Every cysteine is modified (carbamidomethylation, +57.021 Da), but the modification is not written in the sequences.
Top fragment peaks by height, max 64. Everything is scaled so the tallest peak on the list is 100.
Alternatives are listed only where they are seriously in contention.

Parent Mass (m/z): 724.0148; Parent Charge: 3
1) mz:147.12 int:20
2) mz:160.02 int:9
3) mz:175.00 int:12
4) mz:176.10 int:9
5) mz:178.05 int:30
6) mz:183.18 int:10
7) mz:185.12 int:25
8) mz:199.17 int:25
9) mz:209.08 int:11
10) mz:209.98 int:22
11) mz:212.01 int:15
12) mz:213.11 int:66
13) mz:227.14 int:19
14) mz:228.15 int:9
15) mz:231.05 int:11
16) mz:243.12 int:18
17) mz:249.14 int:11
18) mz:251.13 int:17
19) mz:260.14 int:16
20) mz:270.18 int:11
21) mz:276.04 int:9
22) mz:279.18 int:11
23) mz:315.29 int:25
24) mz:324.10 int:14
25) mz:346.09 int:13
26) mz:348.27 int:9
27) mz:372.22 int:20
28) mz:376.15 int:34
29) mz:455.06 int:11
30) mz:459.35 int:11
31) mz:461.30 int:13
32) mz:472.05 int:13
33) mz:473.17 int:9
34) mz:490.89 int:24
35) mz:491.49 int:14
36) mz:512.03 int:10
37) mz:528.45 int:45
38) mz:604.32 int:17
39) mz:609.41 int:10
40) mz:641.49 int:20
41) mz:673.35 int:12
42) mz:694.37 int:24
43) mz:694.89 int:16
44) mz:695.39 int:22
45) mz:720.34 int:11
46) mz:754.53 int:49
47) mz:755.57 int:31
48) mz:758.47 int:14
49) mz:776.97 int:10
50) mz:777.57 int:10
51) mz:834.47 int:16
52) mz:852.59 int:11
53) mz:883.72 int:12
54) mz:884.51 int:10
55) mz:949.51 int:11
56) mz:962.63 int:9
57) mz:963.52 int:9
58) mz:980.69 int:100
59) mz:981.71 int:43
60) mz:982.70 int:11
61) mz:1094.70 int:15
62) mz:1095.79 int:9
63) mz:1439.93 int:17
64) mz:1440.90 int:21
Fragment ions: 147.12 is y1 +K | 372.22 is y3 +PQ | 528.45 is y4 +R | 641.49 is y5 +I | 754.53 is y6 +L | 883.72 is y7 +E | 980.69 is y8 +P | 490.89 is y8++ | 1094.70 is y9 +N | 720.34 is y12++ +DDD | 776.97 is y13++ +I | 243.12 is b2 +[+42.0106]-AE | 962.63 is y8-H2O | 755.57 is y6 iso1 | 981.71 is y8 iso1 | 1095.79 is y9 iso1
ID: [+42.0106]-AEPDYIDDDNPELIRPQK, probability 99%
PTMs: acetylation on the N-terminus
Molecular formula: C94H144N24O35
Calculated monoisotopic mass: 2169.0226 Da
Error: -0.0 ppm
Share of listed intensity explained: 37%
Cleavages seen: 11 of 17
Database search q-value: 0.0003

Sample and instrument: Protease for the digest: trypsin. Fragmentation method: HCD. MS2 resolution: low (0.5 m/z tolerance).